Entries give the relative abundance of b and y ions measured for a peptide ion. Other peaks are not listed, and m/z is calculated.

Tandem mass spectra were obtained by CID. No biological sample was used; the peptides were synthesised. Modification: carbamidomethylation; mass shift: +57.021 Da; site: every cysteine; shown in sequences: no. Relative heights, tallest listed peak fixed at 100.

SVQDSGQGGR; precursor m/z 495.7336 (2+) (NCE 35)
peak 175.1190 1 <y1>
peak 187.1077 9 <b2>
peak 232.1404 2 <y2>
peak 237.6246 1 <y5++>
peak 281.1406 1 <y6++>
peak 289.1619 11 <y3>
peak 315.1663 8 <b3>
peak 402.6834 100 <y8++>
peak 417.2205 4 <y4>
peak 430.1932 6 <b4>
peak 452.2176 2 <y9++>
peak 474.2419 15 <y5>
peak 517.2253 7 <b5>
peak 561.2739 13 <y6>
peak 574.2467 2 <b6>
peak 676.3009 34 <y7>
peak 702.3053 4 <b7>
peak 759.3268 1 <b8>
peak 804.3595 30 <y8>
peak 816.3483 1 <b9>
peak 903.4279 1 <y9>

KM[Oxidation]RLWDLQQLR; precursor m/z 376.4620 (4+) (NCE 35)
peak 144.6051 1 <y2++>
peak 144.7511 1 <b3+++>
peak 175.1190 19 <y1>
peak 182.4458 1 <b4+++>
peak 208.6344 4 <y3++>
peak 244.4722 1 <b5+++>
peak 272.6637 5 <y4++>
peak 276.1376 38 <b2>
peak 282.8145 2 <b6+++>
peak 288.2030 61 <y2>
peak 320.5092 12 <b7+++>
peak 329.2057 7 <y5++>
peak 363.1954 82 <b8+++>
peak 366.2047 4 <b5++>
peak 386.7192 1 <y6++>
peak 405.8816 25 <b9+++>
peak 416.2616 76 <y3>
peak 423.7182 58 <b6++>
peak 432.2387 1 <b3>
peak 443.5763 5 <b10+++>
peak 480.2602 100 <b7++>
peak 544.2895 42 <b8++>
peak 544.3202 42 <y4>
peak 545.3228 8 <b4>
peak 608.3188 10 <b9++>
peak 614.3515 1 <y9++>
peak 657.4042 1 <y5>
peak 731.4021 1 <b5>
peak 846.4291 1 <b6>
peak 959.5131 1 <b7>

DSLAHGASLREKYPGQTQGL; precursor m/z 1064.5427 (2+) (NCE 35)
peak 316.1503 1 <b3>
peak 317.1819 1 <y3>
peak 387.1874 1 <b4>
peak 418.2296 1 <y4>
peak 524.2463 6 <b5>
peak 546.2882 1 <y5>
peak 569.2860 1 <b11++>
peak 581.2678 4 <b6>
peak 603.3097 1 <y6>
peak 638.8359 1 <y11++>
peak 652.3049 4 <b7>
peak 695.3779 1 <y12++>
peak 700.3624 84 <y7>
peak 714.8651 1 <b13++>
peak 739.3369 4 <b8>
peak 763.3915 1 <b14++>
peak 774.4125 1 <y14++>
peak 802.9232 4 <y15++>
peak 852.4210 2 <b9>
peak 855.9315 12 <b16++>
peak 863.4258 47 <y8>
peak 871.4526 20 <y16++>
peak 906.4554 15 <b17++>
peak 906.9712 15 <y17++>
peak 963.5132 5 <y18++>
peak 970.4847 24 <b18++>
peak 991.5208 11 <y9>
peak 998.9954 20 <b19++>
peak 1007.0292 88 <y19++>
peak 1008.5221 26 <b10>
peak 1120.5634 5 <y10>
peak 1137.5647 9 <b11>
peak 1265.6597 49 <b12>
peak 1276.6644 9 <y11>
peak 1389.7485 4 <y12>
peak 1428.7230 100 <b13>
peak 1476.7805 11 <y13>
peak 1525.7758 1 <b14>
peak 1547.8176 4 <y14>
peak 1582.7972 4 <b15>
peak 1604.8391 17 <y15>
peak 1710.8558 3 <b16>
peak 1741.8979 3 <y16>
peak 1812.9352 1 <y17>

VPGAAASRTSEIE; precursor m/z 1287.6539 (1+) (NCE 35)
peak 396.2242 1 <b5>
peak 467.2613 2 <b6>
peak 477.2191 1 <y4>
peak 554.2933 1 <b7>
peak 578.2668 1 <y5>
peak 710.3944 9 <b8>
peak 734.3679 2 <y6>
peak 811.4421 3 <b9>
peak 821.4000 3 <y7>
peak 892.4371 3 <y8>
peak 898.4741 4 <b10>
peak 963.4742 3 <y9>
peak 1027.5167 82 <b11>
peak 1034.5112 6 <y10>
peak 1091.5327 100 <y11>
peak 1140.6007 40 <b12>
peak 1188.5854 4 <y12>